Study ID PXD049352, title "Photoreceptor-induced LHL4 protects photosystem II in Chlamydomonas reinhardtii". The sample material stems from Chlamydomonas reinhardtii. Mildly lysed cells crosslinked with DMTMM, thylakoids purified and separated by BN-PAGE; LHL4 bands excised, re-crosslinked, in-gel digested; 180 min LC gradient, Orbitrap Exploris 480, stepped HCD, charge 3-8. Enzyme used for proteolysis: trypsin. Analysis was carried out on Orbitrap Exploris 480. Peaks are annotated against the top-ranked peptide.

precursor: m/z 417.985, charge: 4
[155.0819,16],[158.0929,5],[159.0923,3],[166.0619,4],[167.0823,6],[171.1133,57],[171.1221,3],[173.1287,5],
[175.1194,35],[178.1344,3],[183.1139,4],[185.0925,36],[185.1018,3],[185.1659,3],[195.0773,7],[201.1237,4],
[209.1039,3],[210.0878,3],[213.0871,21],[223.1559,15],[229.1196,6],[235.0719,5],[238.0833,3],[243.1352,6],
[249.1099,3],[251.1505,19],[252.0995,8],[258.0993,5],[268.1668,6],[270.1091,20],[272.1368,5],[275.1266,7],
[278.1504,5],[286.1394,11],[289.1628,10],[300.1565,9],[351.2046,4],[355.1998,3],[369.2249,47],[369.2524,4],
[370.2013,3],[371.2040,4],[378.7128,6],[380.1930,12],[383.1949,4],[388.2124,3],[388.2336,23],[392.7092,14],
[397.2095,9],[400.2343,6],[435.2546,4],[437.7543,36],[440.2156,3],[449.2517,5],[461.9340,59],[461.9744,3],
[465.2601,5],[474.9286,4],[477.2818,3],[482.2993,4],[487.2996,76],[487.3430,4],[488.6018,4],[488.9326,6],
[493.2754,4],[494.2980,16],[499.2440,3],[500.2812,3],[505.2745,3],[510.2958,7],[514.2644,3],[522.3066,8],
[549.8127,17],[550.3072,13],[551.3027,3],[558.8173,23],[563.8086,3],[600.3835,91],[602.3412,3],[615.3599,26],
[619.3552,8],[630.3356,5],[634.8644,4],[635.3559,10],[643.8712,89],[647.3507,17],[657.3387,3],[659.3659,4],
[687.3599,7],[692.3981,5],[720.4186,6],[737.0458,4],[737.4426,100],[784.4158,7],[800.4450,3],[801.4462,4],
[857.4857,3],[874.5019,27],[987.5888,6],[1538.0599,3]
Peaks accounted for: 155.0819 = PG internal, 158.0929 = y1-NH3, 171.1133 = b2, 175.1194 = y1, 185.0925 = DP-CO internal, 201.1237 = LD-CO internal, 213.0871 = DP internal, 223.1559 = LH-CO internal, 229.1196 = LD internal, 243.1352 = LE internal, 251.1505 = LH internal, 268.1668 = PGL internal, 270.1091 = DPG internal, 272.1368 = y2-NH3, 275.1266 = HH internal, 286.1394 = b3, 289.1628 = y2, 300.1565 = GLE internal, 355.1998 = a4, 369.2249 = y6++, 371.2040 = y3-NH3, 380.1930 = ELH internal, 383.1949 = b4, 388.2124 = LHH internal, 388.2336 = y3, 397.2095 = PGLE internal, 437.7543 = y7++, 440.2156 = b5, 461.9340 = y12+++, 487.2996 = y4, 493.2754 = LELH internal, 494.2980 = y8++, 500.2812 = y13+++, 510.2958 = PGLEL internal, 549.8127 = y9-H2O++, 550.3072 = y9-NH3++, 558.8173 = y9++, 600.3835 = y5, 615.3599 = y10++, 634.8644 = y11-H2O++, 635.3559 = y11-NH3++, 643.8712 = y11++, 647.3507 = PGLELH internal, 692.3981 = y12++, 720.4186 = y6-NH3, 737.4426 = y6, 874.5019 = y7, 987.5888 = y8
Interpretation: GLDPGLELHHIVVNR
Match confidence: very high
Next best: none
PTMs: none
Formula: C74H121N23O21
Intensity explained: 82%
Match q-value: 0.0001
Source protein: Amine oxidase domain-containing protein (CHLRE_16g674950v5, A8J3K3)
Species: Chlamydomonas reinhardtii
Neutral mass: 1667.911 Da
Order taken from the database: G1-L2